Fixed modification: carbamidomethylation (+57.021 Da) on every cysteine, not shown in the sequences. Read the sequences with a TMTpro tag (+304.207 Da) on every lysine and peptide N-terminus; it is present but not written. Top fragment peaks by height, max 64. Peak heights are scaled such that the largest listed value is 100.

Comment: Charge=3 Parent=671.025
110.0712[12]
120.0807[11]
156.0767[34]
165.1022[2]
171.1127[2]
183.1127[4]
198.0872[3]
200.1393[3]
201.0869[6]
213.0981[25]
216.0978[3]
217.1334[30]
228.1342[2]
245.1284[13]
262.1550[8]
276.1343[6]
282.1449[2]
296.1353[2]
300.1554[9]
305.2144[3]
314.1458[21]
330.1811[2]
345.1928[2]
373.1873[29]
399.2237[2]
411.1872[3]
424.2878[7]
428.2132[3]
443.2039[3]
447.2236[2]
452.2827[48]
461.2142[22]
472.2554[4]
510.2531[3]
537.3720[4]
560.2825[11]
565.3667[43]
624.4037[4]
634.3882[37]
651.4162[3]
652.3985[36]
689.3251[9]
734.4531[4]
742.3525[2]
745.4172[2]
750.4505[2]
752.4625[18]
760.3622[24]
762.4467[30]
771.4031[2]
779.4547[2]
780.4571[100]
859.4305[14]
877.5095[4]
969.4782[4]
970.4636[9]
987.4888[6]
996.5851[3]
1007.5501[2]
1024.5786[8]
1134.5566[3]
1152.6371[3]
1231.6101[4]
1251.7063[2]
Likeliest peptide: FLSQPFQVAEVFTGH (99%)
PTMs: only the fixed ones; Share of listed intensity explained: 95%; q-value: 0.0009; Measured neutral mass: 2010.053 Da; Specificity: one end was not made by the enzyme; Stretches of unproven order: none
Fragment assignments:
110.0712[12] imm(H)
120.0807[11] imm(F)
156.0767[34] y1
165.1022[2] ?
171.1127[2] internal-VA
183.1127[4] ?
198.0872[3] internal-SQ-H2O
200.1393[3] internal-QV-CO
201.0869[6] internal-AE
213.0981[25] y2
216.0978[3] internal-SQ
217.1334[30] internal-PF-CO
228.1342[2] internal-QV
245.1284[13] internal-PF
262.1550[8] ?
276.1343[6] internal-FQ
282.1449[2] internal-VAE-H2O
296.1353[2] y3-H2O
300.1554[9] internal-VAE
305.2144[3] intact tag
314.1458[21] y3
330.1811[2] ?
345.1928[2] ?
373.1873[29] internal-QPF
399.2237[2] internal-VAEV
411.1872[3] ?
424.2878[7] a1
428.2132[3] internal-QVAE
443.2039[3] y4-H2O
447.2236[2] internal-AEVF
452.2827[48] b1
461.2142[22] y4
472.2554[4] internal-PFQV
510.2531[3] ?
537.3720[4] a2
560.2825[11] y5
565.3667[43] b2
624.4037[4] a3
634.3882[37] b3-H2O
651.4162[3] ?
652.3985[36] b3
689.3251[9] y6
734.4531[4] ?
742.3525[2] y7-H2O
745.4172[2] ?
750.4505[2] ?
752.4625[18] a4
760.3622[24] y7
762.4467[30] b4-H2O
771.4031[2] ?
779.4547[2] ?
780.4571[100] b4
859.4305[14] y8
877.5095[4] b5
969.4782[4] y9-H2O
970.4636[9] y9-NH3
987.4888[6] y9
996.5851[3] a6
1007.5501[2] b6-NH3
1024.5786[8] b6
1134.5566[3] y10
1152.6371[3] b7
1231.6101[4] y11
1251.7063[2] b8

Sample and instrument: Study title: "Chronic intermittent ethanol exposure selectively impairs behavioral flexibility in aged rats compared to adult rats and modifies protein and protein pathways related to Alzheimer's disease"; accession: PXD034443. The sample was sourced from Rattus norvegicus. The sample: material: hippocampus; time: aged (70 weeks old at start); tmt mix: ethanol gavage and water gavage rats; fraction: 14. The digesting enzyme was trypsin. Acquired on Q Exactive HF.